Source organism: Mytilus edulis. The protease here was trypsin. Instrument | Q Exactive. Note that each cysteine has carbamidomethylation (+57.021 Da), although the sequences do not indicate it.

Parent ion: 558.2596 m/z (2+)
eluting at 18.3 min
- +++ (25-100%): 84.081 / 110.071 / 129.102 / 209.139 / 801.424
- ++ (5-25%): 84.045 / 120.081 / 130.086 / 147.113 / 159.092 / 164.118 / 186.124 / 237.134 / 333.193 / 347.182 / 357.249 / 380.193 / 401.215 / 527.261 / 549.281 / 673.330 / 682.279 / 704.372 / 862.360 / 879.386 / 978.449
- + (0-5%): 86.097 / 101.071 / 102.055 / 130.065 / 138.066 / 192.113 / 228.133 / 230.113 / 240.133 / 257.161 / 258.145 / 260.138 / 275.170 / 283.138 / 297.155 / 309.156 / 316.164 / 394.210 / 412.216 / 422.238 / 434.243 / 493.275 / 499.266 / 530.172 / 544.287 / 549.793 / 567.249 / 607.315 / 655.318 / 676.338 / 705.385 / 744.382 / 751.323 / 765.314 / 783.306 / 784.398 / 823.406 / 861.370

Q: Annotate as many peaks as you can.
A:
147.113 → y1+ +K
333.193 → y2+ +W
434.243 → y3+ +T
751.323 → y6+ +SDD
879.386 → y7+ +Q
978.449 → y8+ +V
237.134 → b2+ +HV
567.249 → b5+ +QSD
682.279 → b6+ +D
129.102 → y1-H2O+
130.086 → y1-NH3+
316.164 → y2-NH3+
861.370 → y7-H2O+
862.360 → y7-NH3+
347.182 → b3-H2O+
765.314 → b7-H2O+
209.139 → a2+
84.045 → imm(Q-NH3)
84.081 → imm(K-NH3)
101.071 → imm(Q)
110.071 → imm(H)
159.092 → imm(W)

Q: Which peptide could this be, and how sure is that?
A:
  HVQSDDTWK [firm, 99%]

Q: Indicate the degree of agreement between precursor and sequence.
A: Referenced to the computed m/z of 558.2594, the error is +0.3 ppm.

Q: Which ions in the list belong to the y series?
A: y1, y2, y3, y6, y7 and y8.

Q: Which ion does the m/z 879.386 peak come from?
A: That's y7+ at m/z 879.386, in other words the last 7 residues (QSDDTWK), charge 1+.

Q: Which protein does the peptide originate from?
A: POLG (MEDL_34641, A0A8S3SLJ1), residues 341 to 349.